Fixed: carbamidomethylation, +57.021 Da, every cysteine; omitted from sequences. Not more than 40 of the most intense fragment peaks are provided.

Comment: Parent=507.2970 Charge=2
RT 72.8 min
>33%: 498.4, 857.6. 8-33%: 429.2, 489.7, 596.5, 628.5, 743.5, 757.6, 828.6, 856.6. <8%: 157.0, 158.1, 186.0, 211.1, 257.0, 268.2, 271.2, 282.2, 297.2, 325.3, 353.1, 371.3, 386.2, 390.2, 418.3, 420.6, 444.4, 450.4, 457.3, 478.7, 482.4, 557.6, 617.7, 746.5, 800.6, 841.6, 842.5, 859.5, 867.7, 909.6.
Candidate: GVGGFNTILK[Label:13C(6)15N(2)]
Est. probability: 99%
Runners-up: none in contention
Modifications: a heavy SILAC label on K10
Bonds covered: 7 of 9
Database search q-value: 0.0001
From protein: Enoyl-[acyl-carrier-protein] reductase [NADPH] (NWMN_0881, A0A0H3K7V7)
Order not fixed by the main ion series: G1-V2, T7-I8
Marked peaks:
| m/z | ion |
|---|---|
| 857.6 | y8 |
| 498.4 | precursor-H2O^2+ |
| 429.2 | y8^2+ |
| 743.5 | y6 |
| 596.5 | y5 |
| 859.5 | b9 |
| 800.6 | y7 |
| 157.0 | b2 |
| 746.5 | b8 |
| 418.3 | b5 |
| 482.4 | y4 |
| 268.2 | y2 |
| 841.6 | b9-H2O |
| 271.2 | b4 |

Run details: Sample organism: Staphylococcus aureus subsp. aureus str. Newman. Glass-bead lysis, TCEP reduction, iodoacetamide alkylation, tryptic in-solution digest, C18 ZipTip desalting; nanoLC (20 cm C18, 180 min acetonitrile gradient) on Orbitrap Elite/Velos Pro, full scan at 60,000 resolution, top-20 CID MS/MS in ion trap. Digestion of the proteins employed trypsin. Acquired with CID fragmentation. Fragment tolerance: 0.5 m/z.